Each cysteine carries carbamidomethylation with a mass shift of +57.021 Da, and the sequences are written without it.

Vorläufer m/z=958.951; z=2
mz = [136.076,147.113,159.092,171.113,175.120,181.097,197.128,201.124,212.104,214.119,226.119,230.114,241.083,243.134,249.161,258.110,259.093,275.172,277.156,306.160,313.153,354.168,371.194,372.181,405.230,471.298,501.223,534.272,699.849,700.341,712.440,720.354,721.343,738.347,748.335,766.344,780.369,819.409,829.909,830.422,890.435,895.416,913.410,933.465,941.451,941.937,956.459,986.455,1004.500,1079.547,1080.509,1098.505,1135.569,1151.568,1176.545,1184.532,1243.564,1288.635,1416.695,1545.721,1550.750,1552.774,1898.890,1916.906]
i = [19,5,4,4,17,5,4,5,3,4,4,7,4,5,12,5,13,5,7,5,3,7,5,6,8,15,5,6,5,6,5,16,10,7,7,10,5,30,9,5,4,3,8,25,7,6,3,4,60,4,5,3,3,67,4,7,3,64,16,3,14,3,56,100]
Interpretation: EELEQHFANVWEVMR, probability 0.99
PTMs: none | Calculated monoisotopic mass: 1915.8887 Da | Bond coverage: 13 of 14 | Neutral mass: 1915.887 Da | Residues the ladder does not order: none
Assigned peaks: {"parent": 1916.906, "y9": 1151.568, "y10": 1288.635, "y8": 1004.500, "y6": 819.409, "y7": 933.465, "y1": 175.120, "y11": 1416.695, "y5": 720.354, "b2": 259.093, "b6": 766.344, "y13(2+)": 829.909, "y3": 405.230, "b7": 913.410, "b3-H2O": 354.168, "a6": 738.347, "b6-H2O": 748.335, "int. EQ-CO": 230.114, "y11-NH3(2+)": 700.341, "y4": 534.272, "b3": 372.181, "y11-H2O(2+)": 699.849, "int. EL": 243.134, "int. EQ": 258.110, "b4": 501.223, "y2": 306.160, "int. LEQ": 371.194, "y13(2+) 13C": 830.422, "int. NV": 214.119, "immonium W": 159.092, "b2-H2O": 241.083, "b9": 1098.505, "y12": 1545.721}

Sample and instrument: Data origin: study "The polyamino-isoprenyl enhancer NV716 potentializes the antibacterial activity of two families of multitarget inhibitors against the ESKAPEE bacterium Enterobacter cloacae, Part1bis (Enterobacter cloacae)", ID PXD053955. Species: Enterobacter cloacae. Enzyme used for proteolysis: trypsin. Instrument: Q Exactive Plus. These are deconvoluted peaks, so an ion of higher charge, the precursor included, can appear at its 1+ m/z.